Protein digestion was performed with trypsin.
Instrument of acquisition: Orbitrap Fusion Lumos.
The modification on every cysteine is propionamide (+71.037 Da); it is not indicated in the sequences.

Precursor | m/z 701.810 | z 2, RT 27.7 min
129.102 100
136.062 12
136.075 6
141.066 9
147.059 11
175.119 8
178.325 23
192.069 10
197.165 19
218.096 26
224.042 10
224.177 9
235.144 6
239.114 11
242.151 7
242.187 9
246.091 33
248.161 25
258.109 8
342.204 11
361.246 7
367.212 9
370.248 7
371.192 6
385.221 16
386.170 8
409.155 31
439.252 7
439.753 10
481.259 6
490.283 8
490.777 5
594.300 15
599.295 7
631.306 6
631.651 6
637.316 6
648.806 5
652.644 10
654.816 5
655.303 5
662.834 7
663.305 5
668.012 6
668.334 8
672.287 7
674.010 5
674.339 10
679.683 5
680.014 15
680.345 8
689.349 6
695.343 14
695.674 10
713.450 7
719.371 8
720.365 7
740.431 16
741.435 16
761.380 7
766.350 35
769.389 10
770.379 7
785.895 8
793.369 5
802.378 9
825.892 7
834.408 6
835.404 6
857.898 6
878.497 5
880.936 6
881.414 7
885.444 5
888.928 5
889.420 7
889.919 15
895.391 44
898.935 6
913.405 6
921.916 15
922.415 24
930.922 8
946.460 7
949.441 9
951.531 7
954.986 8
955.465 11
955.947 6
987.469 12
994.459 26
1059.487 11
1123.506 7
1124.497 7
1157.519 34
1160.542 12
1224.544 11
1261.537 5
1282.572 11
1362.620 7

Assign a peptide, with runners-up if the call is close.
CAYVEGDGQYAR (confidence 0.99)

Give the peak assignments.
175.119 [y1] | 594.300 [y5] | 766.350 [y7] | 895.391 [y8] | 994.459 [y9] | 1157.519 [y10] | 246.091 [b2] | 409.155 [b3] | 147.059 [a1] | 218.096 [a2] | 136.075 [imm. Y]

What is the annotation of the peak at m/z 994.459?
Peak at m/z 994.459, assigned y9: the last 9 residues (VEGDGQYAR), charge 1+.

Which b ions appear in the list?
b2 and b3.

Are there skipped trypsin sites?
Missed sites: 0.

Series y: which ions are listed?
y1, y5, y7, y8, y9 and y10.